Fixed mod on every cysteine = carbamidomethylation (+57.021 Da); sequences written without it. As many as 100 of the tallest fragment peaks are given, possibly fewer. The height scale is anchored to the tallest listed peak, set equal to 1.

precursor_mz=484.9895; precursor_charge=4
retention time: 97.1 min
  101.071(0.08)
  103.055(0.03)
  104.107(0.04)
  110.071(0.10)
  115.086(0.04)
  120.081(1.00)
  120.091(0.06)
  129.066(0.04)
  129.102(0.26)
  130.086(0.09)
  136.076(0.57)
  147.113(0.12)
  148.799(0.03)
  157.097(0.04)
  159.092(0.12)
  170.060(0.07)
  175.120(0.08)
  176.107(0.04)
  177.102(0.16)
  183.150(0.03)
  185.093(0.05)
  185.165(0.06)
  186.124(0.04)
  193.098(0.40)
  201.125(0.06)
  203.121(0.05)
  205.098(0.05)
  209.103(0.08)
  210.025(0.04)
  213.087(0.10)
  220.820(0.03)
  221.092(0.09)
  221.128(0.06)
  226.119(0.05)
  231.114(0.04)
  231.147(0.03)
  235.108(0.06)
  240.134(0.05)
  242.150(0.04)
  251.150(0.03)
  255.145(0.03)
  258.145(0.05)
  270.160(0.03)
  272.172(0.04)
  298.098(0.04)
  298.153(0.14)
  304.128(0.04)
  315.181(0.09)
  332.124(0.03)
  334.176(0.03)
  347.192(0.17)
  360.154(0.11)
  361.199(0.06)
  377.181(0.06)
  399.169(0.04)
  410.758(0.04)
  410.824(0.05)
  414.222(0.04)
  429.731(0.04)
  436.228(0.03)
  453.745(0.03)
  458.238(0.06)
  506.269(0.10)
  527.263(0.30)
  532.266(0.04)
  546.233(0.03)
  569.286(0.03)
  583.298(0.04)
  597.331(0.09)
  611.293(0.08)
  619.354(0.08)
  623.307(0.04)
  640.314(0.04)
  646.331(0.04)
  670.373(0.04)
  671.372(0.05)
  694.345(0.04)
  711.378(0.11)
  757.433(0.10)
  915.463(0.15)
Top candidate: KWPDFQGYGFNLHAEK, 0.99
Modified residues: none | Mass error: +1.1 ppm | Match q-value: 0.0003 | Protein: PDZ domain-containing protein (DPMN_010109, A0A9D4S0R2) | Position in protein: 189-204 | Measured neutral mass: 1935.929 Da
Peak assignments: 147.113 (y1) | 347.192 (y3) | 597.331 (y5) | 711.378 (y6) | 429.731 (y7++) | 915.463 (y8) | 458.238 (y8++) | 315.181 (b2) | 527.263 (b4) | 129.102 (y1-H2O) | 130.086 (y1-NH3) | 258.145 (y2-H2O) | 694.345 (y6-NH3) | 623.307 (y11-H2O++) | 298.153 (b2-NH3) | 177.102 (internal-GF-CO) | 185.093 (internal-PD-CO) | 193.098 (internal-GY-CO) | 205.098 (internal-GF) | 209.103 (internal-HA) | 213.087 (internal-PD) | 221.092 (internal-GY) | 251.150 (internal-LH) | 360.154 (internal-PDF) | 399.169 (internal-WPD) | 436.228 (internal-NLHA) | 546.233 (internal-WPDF) | 101.071 (imm(Q)) | 110.071 (imm(H)) | 120.081 (imm(F)) | 136.076 (imm(Y)) | 159.092 (imm(W))

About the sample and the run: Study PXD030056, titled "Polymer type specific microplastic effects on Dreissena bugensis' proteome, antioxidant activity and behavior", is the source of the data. The sample was prepared from Dreissena rostriformis bugensis. Recorded for this sample: material: digestive gland. The sample was digested using trypsin. Measurements were performed with Q Exactive HF-X as the instrument.